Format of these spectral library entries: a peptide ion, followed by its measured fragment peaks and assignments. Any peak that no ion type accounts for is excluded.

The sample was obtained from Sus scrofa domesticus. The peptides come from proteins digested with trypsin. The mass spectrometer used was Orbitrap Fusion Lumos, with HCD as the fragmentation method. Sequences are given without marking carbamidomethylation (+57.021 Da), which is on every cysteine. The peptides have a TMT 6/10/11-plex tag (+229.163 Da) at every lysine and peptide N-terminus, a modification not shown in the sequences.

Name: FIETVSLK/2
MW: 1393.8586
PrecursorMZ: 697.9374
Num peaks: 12
120.081 13 F immonium
230.170 100 whole tag
349.244 15 a1
376.276 50 y1
377.239 27 b1
462.328 4 a2
489.360 7 y2
490.322 9 b2
576.392 14 y3
619.366 12 b3
675.460 5 y4
720.414 12 b4
Probability: 99%

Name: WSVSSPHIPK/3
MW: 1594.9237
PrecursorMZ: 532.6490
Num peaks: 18
110.071 15 H immonium
207.124 11 internal-PH-CO
230.170 37 whole tag
235.119 9 internal-PH
376.276 32 y1
416.250 6 b1
473.329 100 y2
485.272 4 b2-H2O
503.282 18 b2
505.767 3 b7^2
574.356 5 a3
586.413 7 y3
602.350 15 b3
671.372 14 b4-H2O
689.382 21 b4
748.419 9 a5
758.404 38 b5-H2O
776.414 49 b5
Probability: 99%

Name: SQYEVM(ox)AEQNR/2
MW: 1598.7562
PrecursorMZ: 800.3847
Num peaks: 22
158.092 14 y1-NH3
175.119 40 y1
230.170 100 whole tag
272.135 19 y2-NH3
289.207 19 a1
317.202 30 b1
417.220 24 y3
417.266 15 a2
445.261 39 b2
580.329 29 a3
599.289 10 y5-H2O
608.324 33 b3
617.299 19 y5
700.336 15 y6-CH4SO
737.366 92 b4
768.385 48 p-CH4SO^2
808.439 46 a5
836.434 44 b5
919.471 28 b6-CH4SO
928.447 13 y8-CH4SO
990.508 11 b7-CH4SO
1091.510 14 y9-CH4SO
Probability: 99%

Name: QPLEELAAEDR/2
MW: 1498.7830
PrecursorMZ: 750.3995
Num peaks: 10
158.092 9 y1-NH3
175.119 39 y1
230.170 100 whole tag
290.145 17 y2
330.234 30 a1
358.229 32 b1
568.366 8 b3
674.345 7 y6
826.450 12 b5
1142.566 9 y10
Probability: 99%

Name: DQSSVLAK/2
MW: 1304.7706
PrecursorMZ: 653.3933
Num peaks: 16
230.170 100 whole tag
345.197 41 b1
376.276 41 y1
445.261 8 a2
447.313 25 y2
473.256 16 b2
532.293 8 a3
560.287 13 b3
560.396 20 y3
619.324 11 a4
629.308 6 b4-H2O
647.319 36 b4
718.392 14 a5
746.388 27 b5
746.497 7 y5
859.471 14 b6
Probability: 99%